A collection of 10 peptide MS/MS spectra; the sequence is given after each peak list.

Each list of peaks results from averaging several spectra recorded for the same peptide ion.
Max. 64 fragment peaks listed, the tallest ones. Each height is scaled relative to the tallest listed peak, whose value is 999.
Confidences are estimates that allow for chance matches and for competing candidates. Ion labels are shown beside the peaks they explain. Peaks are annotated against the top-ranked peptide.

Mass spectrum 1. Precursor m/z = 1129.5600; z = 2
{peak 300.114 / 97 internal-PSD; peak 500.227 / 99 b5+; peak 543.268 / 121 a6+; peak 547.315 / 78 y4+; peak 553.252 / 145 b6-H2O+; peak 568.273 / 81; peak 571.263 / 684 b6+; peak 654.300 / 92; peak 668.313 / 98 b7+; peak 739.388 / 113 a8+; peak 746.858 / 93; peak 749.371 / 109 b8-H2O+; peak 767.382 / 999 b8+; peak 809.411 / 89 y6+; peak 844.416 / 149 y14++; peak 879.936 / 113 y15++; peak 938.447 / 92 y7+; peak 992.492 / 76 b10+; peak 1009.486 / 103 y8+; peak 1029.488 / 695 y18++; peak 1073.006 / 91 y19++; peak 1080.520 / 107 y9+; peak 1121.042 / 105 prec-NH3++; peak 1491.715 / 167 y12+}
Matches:
- ISPSDAPVPQWAAEFDTWLK (secure)

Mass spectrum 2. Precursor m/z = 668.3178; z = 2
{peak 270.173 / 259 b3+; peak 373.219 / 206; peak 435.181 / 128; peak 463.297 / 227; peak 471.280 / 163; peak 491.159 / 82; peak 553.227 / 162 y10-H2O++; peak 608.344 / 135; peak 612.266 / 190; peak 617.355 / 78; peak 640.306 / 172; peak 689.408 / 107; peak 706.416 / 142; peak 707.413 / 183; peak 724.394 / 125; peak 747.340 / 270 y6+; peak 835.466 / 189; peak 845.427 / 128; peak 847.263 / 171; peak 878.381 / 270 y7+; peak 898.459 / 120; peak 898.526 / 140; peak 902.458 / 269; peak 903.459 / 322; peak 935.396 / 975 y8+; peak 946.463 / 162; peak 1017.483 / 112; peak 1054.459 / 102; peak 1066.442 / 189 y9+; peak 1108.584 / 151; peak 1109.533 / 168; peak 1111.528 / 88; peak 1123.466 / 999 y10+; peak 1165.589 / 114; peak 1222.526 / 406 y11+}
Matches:
- IVGMGMNEDELK (secure)

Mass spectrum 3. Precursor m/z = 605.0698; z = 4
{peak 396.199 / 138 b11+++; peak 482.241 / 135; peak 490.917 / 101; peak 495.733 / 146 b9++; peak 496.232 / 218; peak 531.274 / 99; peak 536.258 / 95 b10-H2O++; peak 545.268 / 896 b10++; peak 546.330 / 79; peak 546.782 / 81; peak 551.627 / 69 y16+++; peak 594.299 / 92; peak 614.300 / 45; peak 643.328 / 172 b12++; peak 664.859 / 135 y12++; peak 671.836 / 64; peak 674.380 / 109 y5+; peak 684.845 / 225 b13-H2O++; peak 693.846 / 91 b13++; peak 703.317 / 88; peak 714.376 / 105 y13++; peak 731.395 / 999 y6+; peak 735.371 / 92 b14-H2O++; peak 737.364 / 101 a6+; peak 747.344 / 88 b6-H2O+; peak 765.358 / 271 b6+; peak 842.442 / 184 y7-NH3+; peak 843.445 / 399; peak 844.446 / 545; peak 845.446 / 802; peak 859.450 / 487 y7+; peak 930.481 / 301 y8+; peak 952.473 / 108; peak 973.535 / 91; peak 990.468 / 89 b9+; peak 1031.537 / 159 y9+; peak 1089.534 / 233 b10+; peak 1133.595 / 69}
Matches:
- HYLVDHPGAVPVTTAQGEELRK (probable)

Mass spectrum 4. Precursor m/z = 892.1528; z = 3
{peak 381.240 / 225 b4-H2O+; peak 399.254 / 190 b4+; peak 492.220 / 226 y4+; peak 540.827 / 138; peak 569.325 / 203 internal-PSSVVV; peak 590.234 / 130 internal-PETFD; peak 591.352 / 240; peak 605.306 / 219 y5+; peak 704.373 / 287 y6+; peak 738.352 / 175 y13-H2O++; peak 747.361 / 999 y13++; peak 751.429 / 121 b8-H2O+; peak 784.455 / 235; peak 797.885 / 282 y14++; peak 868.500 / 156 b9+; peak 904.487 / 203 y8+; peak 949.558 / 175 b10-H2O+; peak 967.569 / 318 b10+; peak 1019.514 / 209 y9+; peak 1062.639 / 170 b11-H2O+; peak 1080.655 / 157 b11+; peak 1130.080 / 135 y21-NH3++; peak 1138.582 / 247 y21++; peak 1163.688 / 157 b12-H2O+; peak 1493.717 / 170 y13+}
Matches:
- LATIPSSVVVLTPETFDSIVLDETK (probable)

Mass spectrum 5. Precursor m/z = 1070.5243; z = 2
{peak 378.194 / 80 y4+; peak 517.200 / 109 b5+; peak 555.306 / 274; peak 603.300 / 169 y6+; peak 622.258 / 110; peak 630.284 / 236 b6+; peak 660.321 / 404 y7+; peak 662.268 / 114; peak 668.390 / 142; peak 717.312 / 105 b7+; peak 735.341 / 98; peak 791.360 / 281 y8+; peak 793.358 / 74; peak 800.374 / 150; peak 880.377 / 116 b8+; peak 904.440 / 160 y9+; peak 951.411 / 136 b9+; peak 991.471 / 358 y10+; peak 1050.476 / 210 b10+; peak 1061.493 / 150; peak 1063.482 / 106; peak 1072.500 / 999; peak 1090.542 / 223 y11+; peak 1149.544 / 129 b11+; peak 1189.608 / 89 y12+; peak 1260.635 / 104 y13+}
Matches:
- LGEC[+57.0215]GLSYAVVSIMGPQSSGK (secure)

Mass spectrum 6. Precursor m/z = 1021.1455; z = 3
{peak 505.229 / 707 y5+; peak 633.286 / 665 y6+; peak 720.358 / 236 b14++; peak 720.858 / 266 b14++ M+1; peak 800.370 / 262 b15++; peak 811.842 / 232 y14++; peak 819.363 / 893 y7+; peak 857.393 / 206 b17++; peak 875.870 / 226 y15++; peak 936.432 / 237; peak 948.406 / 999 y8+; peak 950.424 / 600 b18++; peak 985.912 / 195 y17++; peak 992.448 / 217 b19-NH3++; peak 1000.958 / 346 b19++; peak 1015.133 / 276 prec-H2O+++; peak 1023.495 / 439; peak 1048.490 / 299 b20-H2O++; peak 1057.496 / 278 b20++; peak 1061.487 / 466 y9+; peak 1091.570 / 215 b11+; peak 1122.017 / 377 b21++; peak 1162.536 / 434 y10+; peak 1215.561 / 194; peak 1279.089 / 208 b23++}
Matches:
- ILVAGSHADNLGYQC[+57.0215]GGWTIEWQGDTGR (probable)

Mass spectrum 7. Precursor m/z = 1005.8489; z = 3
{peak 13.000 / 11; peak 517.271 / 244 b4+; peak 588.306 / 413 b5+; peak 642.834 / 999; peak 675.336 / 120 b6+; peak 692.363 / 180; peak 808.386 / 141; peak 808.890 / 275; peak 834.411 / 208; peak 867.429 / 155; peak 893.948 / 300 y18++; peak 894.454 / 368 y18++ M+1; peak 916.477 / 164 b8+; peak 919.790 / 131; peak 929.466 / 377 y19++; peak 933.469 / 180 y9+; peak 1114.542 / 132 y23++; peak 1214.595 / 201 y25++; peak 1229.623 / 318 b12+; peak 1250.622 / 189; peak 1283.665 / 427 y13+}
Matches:
- LFQQASLQNAGAPGSYVPPGVVPHPSGPDK (probable)

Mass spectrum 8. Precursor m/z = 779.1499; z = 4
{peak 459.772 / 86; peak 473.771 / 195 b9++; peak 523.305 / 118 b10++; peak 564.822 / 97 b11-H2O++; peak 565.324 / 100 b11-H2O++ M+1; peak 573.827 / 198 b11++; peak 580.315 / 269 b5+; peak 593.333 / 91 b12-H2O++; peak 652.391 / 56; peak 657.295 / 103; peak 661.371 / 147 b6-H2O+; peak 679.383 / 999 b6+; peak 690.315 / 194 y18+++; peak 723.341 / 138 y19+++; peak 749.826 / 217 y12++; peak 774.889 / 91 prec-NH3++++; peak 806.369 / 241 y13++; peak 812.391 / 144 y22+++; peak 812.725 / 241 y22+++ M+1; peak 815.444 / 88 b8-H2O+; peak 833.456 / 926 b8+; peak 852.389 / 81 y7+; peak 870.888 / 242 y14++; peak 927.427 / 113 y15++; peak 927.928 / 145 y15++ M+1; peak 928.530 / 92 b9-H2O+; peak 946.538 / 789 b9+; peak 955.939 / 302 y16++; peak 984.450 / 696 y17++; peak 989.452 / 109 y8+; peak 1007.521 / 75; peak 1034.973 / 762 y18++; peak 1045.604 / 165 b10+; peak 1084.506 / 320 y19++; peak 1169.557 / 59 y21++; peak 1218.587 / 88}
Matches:
- HPVVFVPGIVTGGLELWEGHHC[+57.0215]AEGLFR (secure)

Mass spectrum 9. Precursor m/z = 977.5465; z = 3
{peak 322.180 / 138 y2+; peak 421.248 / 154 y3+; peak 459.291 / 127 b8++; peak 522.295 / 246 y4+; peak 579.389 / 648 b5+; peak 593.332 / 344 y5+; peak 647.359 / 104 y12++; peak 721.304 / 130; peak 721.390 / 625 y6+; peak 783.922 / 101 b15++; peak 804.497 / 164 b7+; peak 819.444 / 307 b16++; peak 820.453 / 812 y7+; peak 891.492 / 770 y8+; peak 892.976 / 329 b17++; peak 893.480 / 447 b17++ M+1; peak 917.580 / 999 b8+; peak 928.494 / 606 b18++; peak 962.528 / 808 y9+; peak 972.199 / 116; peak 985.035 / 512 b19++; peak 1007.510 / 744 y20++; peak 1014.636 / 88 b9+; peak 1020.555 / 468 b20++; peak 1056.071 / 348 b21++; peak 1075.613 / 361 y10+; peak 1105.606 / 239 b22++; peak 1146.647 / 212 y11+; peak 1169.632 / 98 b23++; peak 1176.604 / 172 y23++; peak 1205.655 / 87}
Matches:
- IRPLVPQLPPPGEDGAFALAAVQATVFR (secure)

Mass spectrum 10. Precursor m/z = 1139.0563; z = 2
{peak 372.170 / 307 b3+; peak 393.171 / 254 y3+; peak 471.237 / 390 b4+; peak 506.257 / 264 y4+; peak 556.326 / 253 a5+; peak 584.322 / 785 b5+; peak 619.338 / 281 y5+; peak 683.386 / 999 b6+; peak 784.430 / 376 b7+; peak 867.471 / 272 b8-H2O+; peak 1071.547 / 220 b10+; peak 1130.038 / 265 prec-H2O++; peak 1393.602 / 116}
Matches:
- LEEVLVTTGEEDEDVLLDMK (probable)

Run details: Material from Zea mays was analysed. Fragmentation type: CID.